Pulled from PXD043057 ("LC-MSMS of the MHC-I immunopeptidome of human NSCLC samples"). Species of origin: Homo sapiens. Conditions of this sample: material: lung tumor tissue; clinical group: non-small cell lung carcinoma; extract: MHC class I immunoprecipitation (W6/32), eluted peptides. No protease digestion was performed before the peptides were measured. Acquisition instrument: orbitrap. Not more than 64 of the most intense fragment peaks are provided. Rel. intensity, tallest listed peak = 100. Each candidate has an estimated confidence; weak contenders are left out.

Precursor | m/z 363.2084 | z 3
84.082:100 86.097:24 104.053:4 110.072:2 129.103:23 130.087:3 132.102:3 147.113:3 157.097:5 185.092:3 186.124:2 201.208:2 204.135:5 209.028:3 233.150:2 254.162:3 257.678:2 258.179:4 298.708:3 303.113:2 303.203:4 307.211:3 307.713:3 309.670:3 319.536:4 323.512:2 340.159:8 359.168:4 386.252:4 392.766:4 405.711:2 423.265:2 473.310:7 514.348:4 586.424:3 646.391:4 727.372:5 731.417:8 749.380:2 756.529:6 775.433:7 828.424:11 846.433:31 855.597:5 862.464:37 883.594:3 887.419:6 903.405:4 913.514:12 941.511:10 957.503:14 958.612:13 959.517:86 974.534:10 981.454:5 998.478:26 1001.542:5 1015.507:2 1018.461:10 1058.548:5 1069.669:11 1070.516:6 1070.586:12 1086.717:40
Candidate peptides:
1. KPSEERKTI, probability 99%
Modified residues: none | Error: +0.0 ppm | Share of listed intensity explained: 43% | Bond coverage: 7 of 8 | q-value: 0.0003 | Protein's organism: Homo sapiens | Residues the ladder does not order: E5-R6
Peak assignments: imm. K-NH3 = 84.082, y8 = 959.517, y7 = 862.464, imm. L/I = 86.097, y8-H2O = 941.511, y6 = 775.433, b6 = 727.372, b3++ = 157.097, y5 = 646.391, y1 = 132.102, y2 = 233.150
Likely co-fragmented peptide: RTKKVGIVGK/3 at m/z 362.58, with y1 = 147.113, y2 = 204.135, y3 = 303.203, b3 = 386.252, y5 = 473.310, b4 = 514.348